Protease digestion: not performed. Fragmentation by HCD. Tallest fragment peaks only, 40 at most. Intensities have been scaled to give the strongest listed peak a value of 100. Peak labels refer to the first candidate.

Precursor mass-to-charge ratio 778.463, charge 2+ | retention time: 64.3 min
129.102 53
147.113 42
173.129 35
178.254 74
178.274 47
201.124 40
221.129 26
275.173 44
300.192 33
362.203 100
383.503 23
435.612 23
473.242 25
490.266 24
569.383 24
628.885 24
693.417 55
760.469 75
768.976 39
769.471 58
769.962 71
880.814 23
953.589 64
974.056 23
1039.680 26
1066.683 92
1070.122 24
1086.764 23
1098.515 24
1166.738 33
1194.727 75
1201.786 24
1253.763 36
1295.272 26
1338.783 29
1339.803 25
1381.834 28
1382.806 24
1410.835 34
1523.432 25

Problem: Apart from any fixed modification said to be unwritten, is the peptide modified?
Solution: No, none.

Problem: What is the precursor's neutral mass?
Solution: 1554.911 Da = 2 × (m/z − 1.00728).

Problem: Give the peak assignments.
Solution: 147.113 y1 +K | 275.173 y3 +GA | 362.203 y4 +S | 490.266 y5 +Q | 628.885 y12++ | 201.124 b2 +SL | 300.192 b3 +V | 569.383 b5 +IR | 953.589 b9 | 1066.683 b10 +L | 1194.727 b11 +Q | 1338.783 b13 +SG | 129.102 y1-H2O | 473.242 y5-NH3 | 173.129 a2 | 1166.738 a11 | 769.471 precursor-H2O++ | 769.962 precursor-NH3++

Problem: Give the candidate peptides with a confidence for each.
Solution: SLVIRSPSLLQSGAK
Confidence: 0.99

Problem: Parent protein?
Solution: Myb-binding protein 1A (MYBBP1A, Q9BQG0), residues 1303 to 1317.

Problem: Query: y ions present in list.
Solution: y1, y3, y4, y5 and y12.

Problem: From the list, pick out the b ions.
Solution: b2, b3, b5, b9, b10, b11 and b13.